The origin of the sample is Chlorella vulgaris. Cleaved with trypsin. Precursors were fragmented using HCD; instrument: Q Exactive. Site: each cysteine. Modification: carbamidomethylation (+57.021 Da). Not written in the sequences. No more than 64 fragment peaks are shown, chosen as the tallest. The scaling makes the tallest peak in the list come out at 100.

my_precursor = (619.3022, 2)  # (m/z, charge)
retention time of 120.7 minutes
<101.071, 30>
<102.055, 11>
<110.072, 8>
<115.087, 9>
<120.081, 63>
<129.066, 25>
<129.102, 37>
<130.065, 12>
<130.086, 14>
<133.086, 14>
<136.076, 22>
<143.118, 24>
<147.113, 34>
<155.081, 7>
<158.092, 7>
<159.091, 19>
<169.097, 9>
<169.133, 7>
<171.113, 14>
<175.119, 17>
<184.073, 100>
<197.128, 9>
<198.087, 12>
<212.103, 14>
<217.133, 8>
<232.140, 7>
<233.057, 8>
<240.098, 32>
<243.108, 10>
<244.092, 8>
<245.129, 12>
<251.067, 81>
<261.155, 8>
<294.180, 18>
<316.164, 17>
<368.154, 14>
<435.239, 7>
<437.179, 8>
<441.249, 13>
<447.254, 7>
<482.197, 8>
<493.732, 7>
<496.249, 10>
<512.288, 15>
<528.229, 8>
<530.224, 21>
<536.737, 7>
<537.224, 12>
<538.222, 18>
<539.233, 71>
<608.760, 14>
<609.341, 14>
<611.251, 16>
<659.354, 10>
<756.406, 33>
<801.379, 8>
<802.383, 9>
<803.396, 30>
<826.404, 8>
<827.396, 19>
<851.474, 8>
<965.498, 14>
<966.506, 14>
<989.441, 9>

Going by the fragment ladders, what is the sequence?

From precursor m/z 619.3022 and charge 2+, the neutral mass comes to 1236.590 Da.

y series, reading in from the C-terminus, initial value water plus a proton (19.018):
y1 147.113: +128.095 = K
y2 294.180: +147.067 = F
y3 441.249: +147.069 = F
y4 512.288: +71.039 = A
y5 659.354: +147.066 = F
y6 756.406: +97.052 = P
From the end of the y ladder to the whole peptide (MH+): 481.19 = an unassigned stretch

Series: b; read from: N-terminus; start: a proton (1.007):
b ion 240.098: +239.091 = an unassigned stretch
b ion 368.154: +128.056 = Q
b ion 482.197: +114.043 = N

Sequence with mass gaps: [239.091 Da]QNPFAFFK.

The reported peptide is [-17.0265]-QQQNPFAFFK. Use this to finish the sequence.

239.091: [-17.0265]-QQ, 239.091 by calculation
The peptide's calculated mass is 1236.593 Da.

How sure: 99%
Interpreted peaks: 101.071 (imm(Q)), 120.081 (imm(F)), 129.102 (y1-H2O), 130.086 (y1-NH3), 147.113 (y1), 212.103 (a2), 240.098 (b2), 294.180 (y2), 316.164 (internal PFA), 368.154 (b3), 441.249 (y3), 482.197 (b4), 512.288 (y4), 659.354 (y5), 756.406 (y6)